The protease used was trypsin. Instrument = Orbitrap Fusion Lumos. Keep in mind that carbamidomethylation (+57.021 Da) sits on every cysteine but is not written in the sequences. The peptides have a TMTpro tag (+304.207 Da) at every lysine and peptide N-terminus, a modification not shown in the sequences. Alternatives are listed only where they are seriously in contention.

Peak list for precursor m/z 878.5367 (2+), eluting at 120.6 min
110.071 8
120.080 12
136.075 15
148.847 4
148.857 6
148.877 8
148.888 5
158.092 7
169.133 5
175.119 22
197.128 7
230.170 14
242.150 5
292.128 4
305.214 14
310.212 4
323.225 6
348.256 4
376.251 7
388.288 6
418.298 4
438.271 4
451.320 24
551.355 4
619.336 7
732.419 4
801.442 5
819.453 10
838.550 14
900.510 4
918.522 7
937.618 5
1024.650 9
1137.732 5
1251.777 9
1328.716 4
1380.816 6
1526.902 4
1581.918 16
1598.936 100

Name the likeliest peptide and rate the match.
AENLSVPVIGALLR
Posterior probability: 99%

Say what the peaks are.
158.092 (y(1)-NH3+), 175.119 (y(1)+), 242.150 (IGA internal), 305.214 (intact tag), 310.212 (PVI internal), 348.256 (a(1)+), 376.251 (b(1)+), 438.271 (PVIGA internal), 551.355 (PVIGAL internal), 619.336 (b(3)+), 732.419 (b(4)+), 801.442 (b(5)-H2O+), 819.453 (b(5)+), 838.550 (y(8)+), 900.510 (b(6)-H2O+), 918.522 (b(6)+), 937.618 (y(9)+), 1024.650 (y(10)+), 1137.732 (y(11)+), 1251.777 (y(12)+), 1380.816 (y(13)+)

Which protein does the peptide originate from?
Lysophospholipid acyltransferase LPCAT4 (Lpcat4, Q6NVG1), residues 150 to 163.

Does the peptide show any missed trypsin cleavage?
None present.

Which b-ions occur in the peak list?
b1, b3, b4, b5 and b6.

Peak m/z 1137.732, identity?
m/z: 1137.732 | Ion: y(11)+ | Description: the last 11 residues (LSVPVIGALLR), charge 1+